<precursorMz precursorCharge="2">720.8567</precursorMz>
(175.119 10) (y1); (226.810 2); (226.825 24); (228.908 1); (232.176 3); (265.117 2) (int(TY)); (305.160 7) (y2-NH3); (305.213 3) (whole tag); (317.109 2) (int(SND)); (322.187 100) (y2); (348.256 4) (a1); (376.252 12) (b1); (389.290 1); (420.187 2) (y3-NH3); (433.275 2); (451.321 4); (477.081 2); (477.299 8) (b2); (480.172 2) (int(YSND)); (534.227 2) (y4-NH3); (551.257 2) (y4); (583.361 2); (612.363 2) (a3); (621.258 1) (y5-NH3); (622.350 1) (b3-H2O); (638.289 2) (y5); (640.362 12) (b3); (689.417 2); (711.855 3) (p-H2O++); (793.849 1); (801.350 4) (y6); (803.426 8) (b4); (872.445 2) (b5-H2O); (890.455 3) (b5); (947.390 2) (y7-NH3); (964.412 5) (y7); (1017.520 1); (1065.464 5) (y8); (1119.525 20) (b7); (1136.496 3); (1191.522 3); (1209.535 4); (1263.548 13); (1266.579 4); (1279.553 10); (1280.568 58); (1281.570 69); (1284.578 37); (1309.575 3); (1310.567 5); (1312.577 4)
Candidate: (+304.21)-ATYYSNDFR
Match confidence: almost certain, 99%
Formula: C59[13C]7H94N14[15N]2O20; Theoretical neutral mass: 1439.7006 Da; Precursor error: -1.2 ppm; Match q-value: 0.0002; Observed mass: 1439.699 Da; Residues the ladder does not order: N6-D7

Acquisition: Protease for the digest: trypsin. The mass spectrometer used for acquisition was Orbitrap Fusion Lumos.